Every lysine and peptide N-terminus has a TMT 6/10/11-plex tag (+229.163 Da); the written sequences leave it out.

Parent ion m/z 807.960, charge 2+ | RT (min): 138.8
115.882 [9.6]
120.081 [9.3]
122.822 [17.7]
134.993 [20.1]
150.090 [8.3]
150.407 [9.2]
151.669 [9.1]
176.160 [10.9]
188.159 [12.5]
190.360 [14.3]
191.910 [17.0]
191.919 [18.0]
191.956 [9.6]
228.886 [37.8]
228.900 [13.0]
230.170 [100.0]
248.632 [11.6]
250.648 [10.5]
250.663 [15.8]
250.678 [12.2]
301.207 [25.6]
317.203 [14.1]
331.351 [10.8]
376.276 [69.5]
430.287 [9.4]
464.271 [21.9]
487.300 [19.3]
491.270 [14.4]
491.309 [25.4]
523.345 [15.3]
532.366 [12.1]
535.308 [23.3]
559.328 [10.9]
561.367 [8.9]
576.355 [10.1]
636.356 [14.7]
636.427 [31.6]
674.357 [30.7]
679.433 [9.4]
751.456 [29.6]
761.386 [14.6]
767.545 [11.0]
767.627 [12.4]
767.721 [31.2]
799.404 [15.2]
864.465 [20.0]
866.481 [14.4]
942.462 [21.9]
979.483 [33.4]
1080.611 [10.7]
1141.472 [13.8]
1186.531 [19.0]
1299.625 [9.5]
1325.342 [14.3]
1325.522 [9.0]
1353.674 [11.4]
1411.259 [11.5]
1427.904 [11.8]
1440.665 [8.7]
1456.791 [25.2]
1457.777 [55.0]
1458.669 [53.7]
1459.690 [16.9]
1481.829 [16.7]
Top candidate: AYATLDDLFK
Certainty: almost certain
Modified residues: only the fixed ones
Formula: C70[13C]8H121N13[15N]2O21
Theoretical neutral mass: 1613.9071 Da
Explained intensity: 31%
Cleavages seen: 9 of 9
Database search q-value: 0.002
Neutral mass: 1613.905 Da
Peptide ends: one end was not made by the enzyme
Matched peaks: imm. F = 120.081, cleaved tag = 230.170, b1+ = 301.207, y1+ = 376.276, b2+ = 464.271, y2+ = 523.345, b3+ = 535.308, b4+ = 636.356, y3+ = 636.427, y4+ = 751.456, b6+ = 864.465, y5+ = 866.481, y7+ = 1080.611

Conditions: Source organism: Lacticaseibacillus rhamnosus. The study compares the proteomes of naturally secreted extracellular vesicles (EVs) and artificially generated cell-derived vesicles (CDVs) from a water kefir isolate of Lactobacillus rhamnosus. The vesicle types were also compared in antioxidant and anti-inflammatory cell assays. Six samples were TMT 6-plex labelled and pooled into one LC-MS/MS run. The sample: strain: BS-Pro-8 (KCTC 15876BP); material: bacterial vesicles (extracellular vesicles and cell-derived vesicles, pooled); method: TMT 6-plex, nano-LC C18, Orbitrap Exploris 480; tmt channels: extracellular vesicles and cell-derived vesicles. Digestion of the proteins employed trypsin. Fragmented by HCD.